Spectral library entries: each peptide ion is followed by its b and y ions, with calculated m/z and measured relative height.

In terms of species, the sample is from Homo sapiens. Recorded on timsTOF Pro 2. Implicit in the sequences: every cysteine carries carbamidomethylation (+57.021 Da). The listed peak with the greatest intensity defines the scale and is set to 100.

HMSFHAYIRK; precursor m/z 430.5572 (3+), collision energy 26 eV
picco 269.1067: 40.7 (b2)
picco 303.2139: 37.5 (y2)
picco 320.6367: 74.5 (b5++)
picco 325.7029: 55.1 (y5++)
picco 356.1387: 53.5 (b3)
picco 356.1552: 46.5 (b6++)
picco 394.2323: 18.1 (y6++)
picco 416.2980: 14.4 (y3)
picco 437.6869: 59.3 (b7++)
picco 503.2071: 47.3 (b4)
picco 572.2795: 25.9 (b9++)
picco 576.8028: 46.9 (y9++)
picco 579.3613: 57.6 (y4)
picco 640.2661: 42.8 (b5)
picco 650.3984: 100.0 (y5)
picco 711.3032: 17.7 (b6)
picco 787.4573: 48.6 (y6)

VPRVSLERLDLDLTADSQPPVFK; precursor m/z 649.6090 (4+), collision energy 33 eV
picco 294.1812: 19.7 (y2)
picco 393.2496: 16.6 (y3)
picco 401.7265: 36.1 (y7++)
picco 452.2980: 23.6 (b4)
picco 490.3024: 59.6 (y4)
picco 525.8246: 20.9 (b9++)
picco 545.2824: 19.5 (y10++)
picco 583.3380: 26.1 (b10++)
picco 587.3552: 100.0 (y5)
picco 639.8801: 19.7 (b11++)
picco 697.3936: 72.1 (b12++)
picco 715.4138: 11.3 (y6)
picco 753.9355: 65.5 (b13++)
picco 781.4567: 13.8 (b7)
picco 802.4457: 38.6 (y7)
picco 804.4594: 70.0 (b14++)
picco 839.9780: 47.0 (b15++)
picco 897.4915: 49.9 (b16++)
picco 917.4727: 30.8 (y8)
picco 941.0074: 18.1 (b17++)
picco 972.5073: 17.9 (y17++)
picco 988.5098: 14.2 (y9)
picco 1005.0367: 18.3 (b18++)
picco 1072.5653: 11.5 (y19++)
picco 1089.5575: 9.4 (y10)
picco 1151.6237: 15.0 (b21++)
picco 1165.6688: 12.5 (b10)

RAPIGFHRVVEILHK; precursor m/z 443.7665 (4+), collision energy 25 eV
picco 325.1983: 74.3 (b3)
picco 438.2823: 87.2 (b4)
picco 468.2697: 58.8 (b8++)
picco 495.3038: 31.1 (b5)
picco 510.3398: 71.6 (y4)
picco 565.8433: 83.8 (y9++)
picco 567.3382: 48.7 (b10++)
picco 631.8594: 43.9 (b11++)
picco 639.3775: 50.7 (y10++)
picco 639.3824: 67.6 (y5)
picco 642.3722: 71.6 (b6)
picco 667.8882: 100.0 (y11++)
picco 688.4015: 97.9 (b12++)
picco 724.4302: 95.3 (y12++)
picco 744.9435: 82.4 (b13++)